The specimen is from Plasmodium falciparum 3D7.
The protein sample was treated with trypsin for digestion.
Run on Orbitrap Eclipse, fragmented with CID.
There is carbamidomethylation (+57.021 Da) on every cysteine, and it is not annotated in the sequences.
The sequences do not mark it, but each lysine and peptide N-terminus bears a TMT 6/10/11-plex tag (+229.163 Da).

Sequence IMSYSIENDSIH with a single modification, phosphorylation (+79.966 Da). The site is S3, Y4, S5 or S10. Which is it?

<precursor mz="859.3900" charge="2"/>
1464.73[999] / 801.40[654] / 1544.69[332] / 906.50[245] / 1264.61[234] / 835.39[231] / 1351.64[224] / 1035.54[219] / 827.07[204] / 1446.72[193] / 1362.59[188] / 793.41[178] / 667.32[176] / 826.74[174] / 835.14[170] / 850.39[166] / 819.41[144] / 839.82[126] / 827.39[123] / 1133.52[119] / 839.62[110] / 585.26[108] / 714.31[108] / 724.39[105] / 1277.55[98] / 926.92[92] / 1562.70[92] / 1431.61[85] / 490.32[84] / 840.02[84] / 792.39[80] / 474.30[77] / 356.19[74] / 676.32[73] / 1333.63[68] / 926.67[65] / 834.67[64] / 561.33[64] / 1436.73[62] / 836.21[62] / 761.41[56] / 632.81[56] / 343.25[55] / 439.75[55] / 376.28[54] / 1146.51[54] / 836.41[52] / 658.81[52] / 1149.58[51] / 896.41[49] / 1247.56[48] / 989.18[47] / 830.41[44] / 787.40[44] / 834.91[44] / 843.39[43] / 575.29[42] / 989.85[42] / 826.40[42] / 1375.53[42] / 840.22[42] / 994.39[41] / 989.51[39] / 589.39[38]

Modification site S5, peptide IMSYS[Phospho]IENDSIH. The fragment evidence, b4 at 724.39 and y8 at 994.39, agrees with S5 but not with Y4. Localization to S5 is in line with b3 at 561.33, b4 at 724.39 and y8 at 994.39; localization to S3 is not. The ion evidence from y7 at 827.39, b7 at 1133.52 and b9 at 1362.59 matches a modified S5 and not a modification on S10.

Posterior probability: 99%
Marked peaks: 343.25 (b1), 356.19 (y3), 474.30 (b2), 561.33 (b3), 585.26 (y5), 714.31 (y6), 724.39 (b4), 793.41 (b5-H3PO4), 827.39 (y7), 850.39 (p-H2O^2), 896.41 (y8-H3PO4), 906.50 (b6-H3PO4), 994.39 (y8), 1035.54 (b7-H3PO4), 1133.52 (b7), 1146.51 (y10-H3PO4), 1149.58 (b8-H3PO4), 1247.56 (b8), 1264.61 (b9-H3PO4), 1277.55 (y11-H3PO4), 1351.64 (b10-H3PO4), 1362.59 (b9), 1375.53 (y11), 1431.61 (b10-H2O), 1464.73 (b11-H3PO4), 1544.69 (b11-H2O), 1562.70 (b11)